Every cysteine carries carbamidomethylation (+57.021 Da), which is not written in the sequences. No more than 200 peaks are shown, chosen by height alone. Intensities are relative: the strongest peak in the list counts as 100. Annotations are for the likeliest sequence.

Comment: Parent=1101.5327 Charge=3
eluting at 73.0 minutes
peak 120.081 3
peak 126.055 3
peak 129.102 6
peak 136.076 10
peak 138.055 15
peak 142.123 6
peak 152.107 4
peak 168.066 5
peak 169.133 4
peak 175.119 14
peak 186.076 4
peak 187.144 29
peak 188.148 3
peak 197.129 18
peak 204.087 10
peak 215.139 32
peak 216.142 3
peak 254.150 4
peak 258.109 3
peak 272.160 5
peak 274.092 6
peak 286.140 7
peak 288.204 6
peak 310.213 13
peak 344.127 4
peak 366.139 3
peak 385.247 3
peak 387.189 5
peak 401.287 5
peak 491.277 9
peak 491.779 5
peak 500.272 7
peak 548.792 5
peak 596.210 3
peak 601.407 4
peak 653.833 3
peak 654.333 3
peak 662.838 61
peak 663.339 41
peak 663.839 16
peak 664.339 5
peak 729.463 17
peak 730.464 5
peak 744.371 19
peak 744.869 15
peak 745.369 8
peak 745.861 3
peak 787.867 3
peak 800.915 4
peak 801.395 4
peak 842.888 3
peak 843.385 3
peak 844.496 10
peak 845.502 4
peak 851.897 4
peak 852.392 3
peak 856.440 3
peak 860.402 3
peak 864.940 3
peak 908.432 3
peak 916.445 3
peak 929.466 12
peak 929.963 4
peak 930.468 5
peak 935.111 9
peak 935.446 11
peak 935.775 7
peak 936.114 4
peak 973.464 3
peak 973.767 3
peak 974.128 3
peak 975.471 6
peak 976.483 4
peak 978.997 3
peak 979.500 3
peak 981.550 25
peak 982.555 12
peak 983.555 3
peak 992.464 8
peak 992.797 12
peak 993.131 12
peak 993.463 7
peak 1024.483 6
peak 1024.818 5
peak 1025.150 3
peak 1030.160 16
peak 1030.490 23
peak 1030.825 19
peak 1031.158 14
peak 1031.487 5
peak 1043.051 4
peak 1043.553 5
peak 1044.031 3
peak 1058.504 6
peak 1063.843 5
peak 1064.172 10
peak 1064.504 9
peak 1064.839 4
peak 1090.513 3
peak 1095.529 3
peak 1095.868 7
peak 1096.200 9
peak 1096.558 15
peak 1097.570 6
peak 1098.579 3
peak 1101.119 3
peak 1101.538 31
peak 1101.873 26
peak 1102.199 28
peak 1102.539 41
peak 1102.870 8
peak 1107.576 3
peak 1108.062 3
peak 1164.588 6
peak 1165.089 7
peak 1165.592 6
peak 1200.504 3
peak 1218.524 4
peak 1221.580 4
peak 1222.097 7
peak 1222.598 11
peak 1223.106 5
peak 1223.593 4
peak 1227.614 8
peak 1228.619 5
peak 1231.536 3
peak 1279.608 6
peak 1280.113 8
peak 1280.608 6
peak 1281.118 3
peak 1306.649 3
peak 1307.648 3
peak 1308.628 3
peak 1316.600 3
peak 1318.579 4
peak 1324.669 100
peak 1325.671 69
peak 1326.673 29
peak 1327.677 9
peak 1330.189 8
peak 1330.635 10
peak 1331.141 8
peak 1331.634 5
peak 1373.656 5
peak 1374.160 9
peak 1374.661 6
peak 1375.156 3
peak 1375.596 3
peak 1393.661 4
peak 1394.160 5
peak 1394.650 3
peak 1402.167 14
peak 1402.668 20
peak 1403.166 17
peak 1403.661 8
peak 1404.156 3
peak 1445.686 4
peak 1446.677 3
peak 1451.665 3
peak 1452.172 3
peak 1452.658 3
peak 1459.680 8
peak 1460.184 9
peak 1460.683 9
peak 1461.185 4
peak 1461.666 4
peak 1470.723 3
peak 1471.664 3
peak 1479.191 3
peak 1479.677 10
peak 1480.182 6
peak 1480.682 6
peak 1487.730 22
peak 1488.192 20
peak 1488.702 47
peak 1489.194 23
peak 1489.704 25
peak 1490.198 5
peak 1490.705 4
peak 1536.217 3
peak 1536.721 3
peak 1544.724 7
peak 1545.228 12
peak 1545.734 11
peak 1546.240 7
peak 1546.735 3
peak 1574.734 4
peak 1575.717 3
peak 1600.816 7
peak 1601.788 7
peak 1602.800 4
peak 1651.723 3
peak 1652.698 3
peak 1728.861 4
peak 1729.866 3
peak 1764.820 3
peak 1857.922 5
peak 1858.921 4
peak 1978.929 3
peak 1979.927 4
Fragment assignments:
136.076 imm. Y
175.119 y1
187.144 a2
188.148 a2 isotope
197.129 b2-H2O
215.139 b2
216.142 b2 isotope
254.150 internal TLG-H2O
258.109 internal EQ
272.160 internal TLG
286.140 internal LGD
288.204 y2
310.213 b3-H2O
344.127 internal PMD
385.247 b4
387.189 internal TLGD
401.287 y3
491.277 y8++
491.779 y8++ isotope
500.272 b5
548.792 y9++
596.210 internal PMDHD
601.407 y5
653.833 y11-H2O++
654.333 y11-H2O++ isotope
662.838 y11++
663.339 y11++ isotope
663.839 y11++ 2nd isotope
664.339 y11++ 3rd isotope
729.463 y6
730.464 y6 isotope
744.371 y12++
744.869 y12++ isotope
745.369 y12++ 2nd isotope
787.867 b15++
800.915 y13++
842.888 b16-H2O++
843.385 b16-NH3++
844.496 y7
845.502 y7 isotope
851.897 b16++
852.392 b16++ isotope
860.402 b9
864.940 y14++
908.432 b17++
929.466 y15++
929.963 y15++ isotope
930.468 y15++ 2nd isotope
978.997 y16++
979.500 y16++ isotope
981.550 y8
982.555 y8 isotope
983.555 y8 2nd isotope
992.464 y26+++
992.797 y26+++ isotope
993.131 y26+++ 2nd isotope
993.463 y26+++ 3rd isotope
1030.160 y27+++
1030.490 y27+++ isotope
1030.825 y27+++ 2nd isotope
1031.158 y27+++ 3rd isotope
1043.051 y17++
1043.553 y17++ isotope
1063.843 y28+++
1064.172 y28+++ isotope
1064.504 y28+++ 2nd isotope
1064.839 y28+++ 3rd isotope
1095.529 p-H2O+++
1095.868 p-NH3+++
1096.200 p-NH3+++ isotope
1101.538 p+++
1101.873 p+++ isotope
1102.199 p+++ 2nd isotope
1102.539 p+++ 3rd isotope
1107.576 y18++
1164.588 y19++
1165.089 y19++ isotope
1165.592 y19++ 2nd isotope
1200.504 b12-H2O
1218.524 b12
1222.097 y20++
1222.598 y20++ isotope
1223.106 y20++ 2nd isotope
1227.614 y10
1228.619 y10 isotope
1279.608 y21++
1280.113 y21++ isotope
1280.608 y21++ 2nd isotope
1281.118 y21++ 3rd isotope
1306.649 y11-H2O
1307.648 y11-NH3
1324.669 y11
1325.671 y11 isotope
1326.673 y11 2nd isotope
1327.677 y11 3rd isotope
1373.656 y23++
1374.160 y23++ isotope
1374.661 y23++ 2nd isotope
1375.156 y23++ 3rd isotope
1393.661 y24-NH3++
1394.160 y24-NH3++ isotope
1394.650 y24-NH3++ 2nd isotope
1402.167 y24++
1402.668 y24++ isotope
1403.166 y24++ 2nd isotope
1403.661 y24++ 3rd isotope
1445.686 b14
1446.677 b14 isotope
1451.665 b26++
1452.172 b26++ isotope
1459.680 y25++
1460.184 y25++ isotope
1460.683 y25++ 2nd isotope
1461.185 y25++ 3rd isotope
1470.723 y12-NH3
1479.191 y26-H2O++
1479.677 y26-NH3++
1480.182 y26-NH3++ isotope
1480.682 y26-NH3++ 2nd isotope
1487.730 y12
1488.192 y26++
1488.702 y26++ isotope
1489.194 y26++ 2nd isotope
1489.704 y26++ 3rd isotope
1536.217 y27-NH3++
1536.721 y27-NH3++ isotope
1544.724 y27++
1545.228 y27++ isotope
1545.734 y27++ 2nd isotope
1546.240 y27++ 3rd isotope
1546.735 a15
1574.734 b15
1600.816 y13
1728.861 y14
1729.866 y14 isotope
1857.922 y15
1858.921 y15 isotope
1978.929 b18
1979.927 b18 isotope
Peptide candidates:
- LTLGDGSTDDNEKVEQLYPMDHDQSIILR	near certain
PTMs: none
Chemical formula: C140H224N38O52S
Calculated mass: 3301.5773 Da
Mass error: -0.3 ppm
Bond coverage: 26 of 28
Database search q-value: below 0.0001
Organism: Dicentrarchus labrax

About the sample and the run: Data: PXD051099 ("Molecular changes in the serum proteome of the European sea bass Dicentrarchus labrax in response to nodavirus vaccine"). Sample organism: Dicentrarchus labrax. Sample details: material: blood serum. The peptides result from digestion with trypsin. Acquired on Orbitrap Exploris 480.